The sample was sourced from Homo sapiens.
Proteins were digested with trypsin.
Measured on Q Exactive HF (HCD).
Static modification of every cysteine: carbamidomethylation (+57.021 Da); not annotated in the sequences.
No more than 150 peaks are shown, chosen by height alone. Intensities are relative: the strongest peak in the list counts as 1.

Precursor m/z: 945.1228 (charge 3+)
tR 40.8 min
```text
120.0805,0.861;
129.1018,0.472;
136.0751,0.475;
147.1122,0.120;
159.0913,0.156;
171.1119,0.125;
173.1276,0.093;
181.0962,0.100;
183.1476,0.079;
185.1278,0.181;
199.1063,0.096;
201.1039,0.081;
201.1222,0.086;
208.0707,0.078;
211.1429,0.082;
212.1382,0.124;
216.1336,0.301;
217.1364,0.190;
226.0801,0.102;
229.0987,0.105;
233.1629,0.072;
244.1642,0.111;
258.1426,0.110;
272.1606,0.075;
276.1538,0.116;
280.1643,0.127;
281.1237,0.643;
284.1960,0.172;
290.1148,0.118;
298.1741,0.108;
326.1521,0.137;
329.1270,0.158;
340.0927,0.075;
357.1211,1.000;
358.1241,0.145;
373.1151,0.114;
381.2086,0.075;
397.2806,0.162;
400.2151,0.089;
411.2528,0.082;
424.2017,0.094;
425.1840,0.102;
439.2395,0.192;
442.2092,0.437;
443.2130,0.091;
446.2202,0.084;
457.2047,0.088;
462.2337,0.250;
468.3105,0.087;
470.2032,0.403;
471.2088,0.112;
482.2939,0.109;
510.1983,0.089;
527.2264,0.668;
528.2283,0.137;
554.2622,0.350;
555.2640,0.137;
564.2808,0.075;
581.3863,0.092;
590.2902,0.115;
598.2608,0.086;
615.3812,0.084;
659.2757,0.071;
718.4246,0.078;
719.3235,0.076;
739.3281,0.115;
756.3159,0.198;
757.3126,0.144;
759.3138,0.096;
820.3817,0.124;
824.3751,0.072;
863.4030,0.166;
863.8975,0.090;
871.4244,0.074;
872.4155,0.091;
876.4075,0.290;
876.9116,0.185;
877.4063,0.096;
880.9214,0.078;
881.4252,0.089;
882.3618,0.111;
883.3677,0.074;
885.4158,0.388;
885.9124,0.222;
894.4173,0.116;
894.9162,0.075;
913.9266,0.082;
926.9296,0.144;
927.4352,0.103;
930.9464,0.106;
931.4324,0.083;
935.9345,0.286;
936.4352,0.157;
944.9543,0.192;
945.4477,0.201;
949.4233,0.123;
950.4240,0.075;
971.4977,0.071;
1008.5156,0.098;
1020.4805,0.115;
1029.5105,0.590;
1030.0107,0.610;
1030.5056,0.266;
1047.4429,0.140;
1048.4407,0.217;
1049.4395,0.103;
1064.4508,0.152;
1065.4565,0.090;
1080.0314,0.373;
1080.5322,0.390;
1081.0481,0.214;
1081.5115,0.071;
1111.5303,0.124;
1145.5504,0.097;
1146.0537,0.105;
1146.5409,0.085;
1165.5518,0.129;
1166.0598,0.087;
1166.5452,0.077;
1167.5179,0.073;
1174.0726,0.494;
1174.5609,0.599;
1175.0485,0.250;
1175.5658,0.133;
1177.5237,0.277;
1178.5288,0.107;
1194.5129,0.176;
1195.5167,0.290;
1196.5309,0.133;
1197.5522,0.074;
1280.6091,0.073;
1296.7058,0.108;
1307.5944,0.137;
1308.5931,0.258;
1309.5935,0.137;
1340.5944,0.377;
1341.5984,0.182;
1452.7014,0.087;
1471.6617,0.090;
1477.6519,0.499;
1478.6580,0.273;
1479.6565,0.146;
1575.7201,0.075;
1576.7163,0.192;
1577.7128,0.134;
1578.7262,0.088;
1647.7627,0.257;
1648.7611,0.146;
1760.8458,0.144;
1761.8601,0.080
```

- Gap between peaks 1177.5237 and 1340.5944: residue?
  Peak-to-peak difference 163.0707; matches tyrosine (Y), residue mass 163.0633.

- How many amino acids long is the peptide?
  Its length is 24 residues.

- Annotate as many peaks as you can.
  y1 +K = 147.1122 | y2 +E = 276.1538 | y3 +W = 462.2337 | y4 +Q = 590.2902 | y5 +E = 719.3235 | y6 +T = 820.3817 | y7 +E = 949.4233 | y8 +D = 1064.4508 | y9 +L = 1177.5237 | y10 +Y = 1340.5944 | y11 +H = 1477.6519 | y11^2+ = 739.3281 | y12 +V = 1576.7163 | y13 +A = 1647.7627 | y13^2+ = 824.3751 | y14 +I = 1760.8458 | y14^2+ = 880.9214 | y17^2+ +PTV = 1029.5105 | y18^2+ +T = 1080.0314 | y19^2+ +M = 1145.5504 | y20^2+ +G = 1174.0726 | y1-18 = 129.1018 | y2-18 = 258.1426 | y14-17^2+ = 872.4155 | y20-17^2+ = 1165.5518 | b2-17 = 226.0801 | b3-17 = 357.1211 | b4-17 = 470.2032 | b5-17 = 527.2264 | b7-17 = 759.3138 | IG internal = 171.1119 | TV-28 internal = 173.1276 | TP-18 internal = 181.0962 | IA internal = 185.1278 | TP internal = 199.1063 | TV internal = 201.1222 | PTV-18 internal = 280.1643 | VIA internal = 284.1960 | GMT internal = 290.1148 | PTV internal = 298.1741 | PTVIA internal = 482.2939 | immonium Y = 136.0751 | immonium W = 159.0913 | b3-17 isotope = 358.1241 | b4-17 isotope = 471.2088 | b5-17 isotope = 528.2283 | y14^2+ isotope = 881.4252 | y7 isotope = 950.4240 | y17^2+ isotope = 1030.0107 | y17^2+ 2nd isotope = 1030.5056 | y8 isotope = 1065.4565 | y18^2+ isotope = 1080.5322 | y19^2+ isotope = 1146.0537 | y20-17^2+ isotope = 1166.0598 | y9 isotope = 1178.5288 | y10 isotope = 1341.5984 | y11 isotope = 1478.6580 | y11 2nd isotope = 1479.6565 | y12 isotope = 1577.7128 | y12 2nd isotope = 1578.7262 | y13 isotope = 1648.7611 | y14 isotope = 1761.8601

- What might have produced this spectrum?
  QNMIGMTPTVIAVHYLDETEQWEK - 99%